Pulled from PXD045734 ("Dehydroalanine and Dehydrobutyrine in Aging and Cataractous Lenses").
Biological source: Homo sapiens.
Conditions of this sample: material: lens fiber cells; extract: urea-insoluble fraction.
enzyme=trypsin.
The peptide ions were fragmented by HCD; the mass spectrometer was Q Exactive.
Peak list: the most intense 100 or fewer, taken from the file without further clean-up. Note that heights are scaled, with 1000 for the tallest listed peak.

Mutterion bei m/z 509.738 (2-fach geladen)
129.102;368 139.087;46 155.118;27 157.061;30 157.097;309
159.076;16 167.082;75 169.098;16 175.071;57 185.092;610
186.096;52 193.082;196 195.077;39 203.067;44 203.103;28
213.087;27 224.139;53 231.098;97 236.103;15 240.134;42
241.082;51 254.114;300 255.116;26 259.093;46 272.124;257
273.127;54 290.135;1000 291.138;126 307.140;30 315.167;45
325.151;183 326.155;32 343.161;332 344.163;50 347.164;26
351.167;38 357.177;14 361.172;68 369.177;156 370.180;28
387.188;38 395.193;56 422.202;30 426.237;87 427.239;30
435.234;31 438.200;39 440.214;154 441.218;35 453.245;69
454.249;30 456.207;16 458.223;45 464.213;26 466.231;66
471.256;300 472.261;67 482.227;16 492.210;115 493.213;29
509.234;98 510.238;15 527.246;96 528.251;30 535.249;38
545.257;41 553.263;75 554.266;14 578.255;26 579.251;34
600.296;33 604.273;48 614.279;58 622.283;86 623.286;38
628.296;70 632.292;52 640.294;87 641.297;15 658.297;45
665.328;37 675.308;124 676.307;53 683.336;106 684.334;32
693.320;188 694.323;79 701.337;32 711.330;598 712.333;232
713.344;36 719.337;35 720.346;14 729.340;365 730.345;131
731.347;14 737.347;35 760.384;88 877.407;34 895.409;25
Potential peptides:
* TSTAPSSPGVD (98%)
Modified residues: none | Molecular formula: C41H67N11O19 | Calculated mass: 1017.4615 Da | Intensity explained: 59% | Precursor neutral mass: 1017.461 Da
Identified fragments:
b3: 290.135
internal PS: 185.092
b8-H2O: 711.330
internal GV-CO: 129.102
b8: 729.340
b4-H2O: 343.161
internal GV: 157.097
b3-H2O: 272.124
b8-H2O isotope: 712.333
y4-H2O: 369.177
b5-H2O: 440.214
b8 isotope: 730.345
b3 isotope: 291.138
b6-H2O: 527.246
y7-H2O: 640.294
internal PS-H2O: 167.082
b4: 361.172
b7-H2O: 614.279
internal SS: 175.071
b3-H2O isotope: 273.127
b7: 632.292
internal PS isotope: 186.096
b4-H2O isotope: 344.163
y7: 658.297
b5: 458.223
b6: 545.257
y4: 387.188
b5-H2O isotope: 441.218
b6-H2O isotope: 528.251
internal SS-H2O: 157.061
y4-H2O isotope: 370.180
internal AP: 169.098
y5-H2O: 456.207
y7-H2O isotope: 641.297
b8 2nd isotope: 731.347
internal STAP: 357.177